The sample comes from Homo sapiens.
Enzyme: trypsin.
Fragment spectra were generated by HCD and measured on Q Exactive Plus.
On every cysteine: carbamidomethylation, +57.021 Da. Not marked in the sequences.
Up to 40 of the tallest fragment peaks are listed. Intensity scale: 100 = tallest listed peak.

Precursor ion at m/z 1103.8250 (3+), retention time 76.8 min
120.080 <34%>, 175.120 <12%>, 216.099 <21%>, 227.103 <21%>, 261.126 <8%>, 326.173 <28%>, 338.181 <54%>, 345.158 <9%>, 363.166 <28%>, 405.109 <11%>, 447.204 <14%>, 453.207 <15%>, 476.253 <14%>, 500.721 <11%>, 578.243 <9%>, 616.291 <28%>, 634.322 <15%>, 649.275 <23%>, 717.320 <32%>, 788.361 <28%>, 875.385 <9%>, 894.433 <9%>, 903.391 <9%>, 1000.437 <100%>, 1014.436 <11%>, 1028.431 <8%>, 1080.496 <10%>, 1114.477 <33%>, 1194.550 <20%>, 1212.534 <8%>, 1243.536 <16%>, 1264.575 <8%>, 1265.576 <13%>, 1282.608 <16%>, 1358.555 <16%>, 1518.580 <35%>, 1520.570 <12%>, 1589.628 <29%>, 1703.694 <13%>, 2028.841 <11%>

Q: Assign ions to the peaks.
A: {"y8": 1000.437, "y2": 338.181, "y12": 1518.580, "imm. F": 120.080, "y9": 1114.477, "y5": 717.320, "y13": 1589.628, "y6": 788.361, "internal PEV": 326.173, "b3": 363.166, "internal PE": 227.103, "b2": 216.099, "b10-NH3": 1194.550, "y11": 1358.555, "y10": 1243.536, "b11": 1282.608, "b6": 634.322, "y3": 453.207, "internal PYW": 447.204, "b4": 476.253, "b11-NH3": 1265.576, "y1": 175.120, "y17^2+": 1014.436, "y8^2+": 500.721, "internal CDE": 405.109, "b9": 1080.496, "y7": 903.391, "b8": 894.433, "b3-H2O": 345.158, "internal PYWM": 578.243, "b11-H2O": 1264.575, "internal PY": 261.126}

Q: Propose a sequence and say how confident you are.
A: NTFIGTPYWMAPEVIACDENPDATYDYR (99%)

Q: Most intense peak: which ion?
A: m/z: 1000.437 | Ion: y8 | Description: the last 8 residues (PDATYDYR), charge 1+

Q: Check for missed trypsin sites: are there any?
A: There are none.